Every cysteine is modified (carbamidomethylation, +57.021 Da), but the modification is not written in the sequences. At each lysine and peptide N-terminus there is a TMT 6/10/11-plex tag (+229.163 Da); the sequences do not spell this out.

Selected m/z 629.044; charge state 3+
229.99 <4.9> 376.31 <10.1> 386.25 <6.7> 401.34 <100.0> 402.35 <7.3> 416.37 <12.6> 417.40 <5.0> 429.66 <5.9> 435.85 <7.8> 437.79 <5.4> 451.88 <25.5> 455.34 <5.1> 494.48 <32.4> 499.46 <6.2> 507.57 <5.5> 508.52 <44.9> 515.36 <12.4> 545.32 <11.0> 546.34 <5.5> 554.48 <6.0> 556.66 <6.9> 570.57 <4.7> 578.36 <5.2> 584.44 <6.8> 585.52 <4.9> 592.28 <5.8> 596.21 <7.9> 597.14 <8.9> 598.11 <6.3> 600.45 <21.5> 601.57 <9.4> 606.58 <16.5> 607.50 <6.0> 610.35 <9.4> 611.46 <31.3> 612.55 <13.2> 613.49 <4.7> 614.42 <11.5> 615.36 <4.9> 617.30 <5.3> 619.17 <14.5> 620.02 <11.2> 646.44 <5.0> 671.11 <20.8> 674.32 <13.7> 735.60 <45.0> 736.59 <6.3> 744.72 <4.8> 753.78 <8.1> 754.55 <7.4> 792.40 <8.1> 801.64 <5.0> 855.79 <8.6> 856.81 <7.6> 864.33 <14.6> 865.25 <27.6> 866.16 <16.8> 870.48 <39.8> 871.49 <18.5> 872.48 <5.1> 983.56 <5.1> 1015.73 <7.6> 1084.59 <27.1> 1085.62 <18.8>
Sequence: KVDTLPVEEIQR - 99%
Modifications: only the fixed ones | Formula: C78[13C]8H147N19[15N]2O25 | Cleavages seen: 8 of 11 | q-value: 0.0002 | Residues whose order the peaks leave open: K1-V2, P6-V7, Q11-R12
Ion assignments: 401.34 (b3 2+), 416.37 (y3), 417.40 (y3 M+1), 435.85 (y7 2+), 451.88 (b4 2+), 508.52 (b5 2+), 545.32 (y4), 600.45 (y10 2+), 606.58 (b7 2+), 671.11 (b8 2+), 674.32 (y5), 735.60 (b9 2+), 792.40 (b10 2+), 801.64 (b3), 870.48 (y7), 871.49 (y7 M+1), 983.56 (y8), 1015.73 (b5), 1084.59 (y9), 1085.62 (y9 M+1)

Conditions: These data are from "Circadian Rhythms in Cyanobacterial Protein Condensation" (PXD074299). The origin of the sample is Synechococcus elongatus PCC 7942 = FACHB-805. Sample details: strain: PCC 7942; time: dawn; extract: soluble supernatant fraction. Digest: trypsin. Spectra were recorded on Orbitrap Fusion Lumos using CID fragmentation. Fragments were measured at unit resolution, so match them within 0.5 m/z.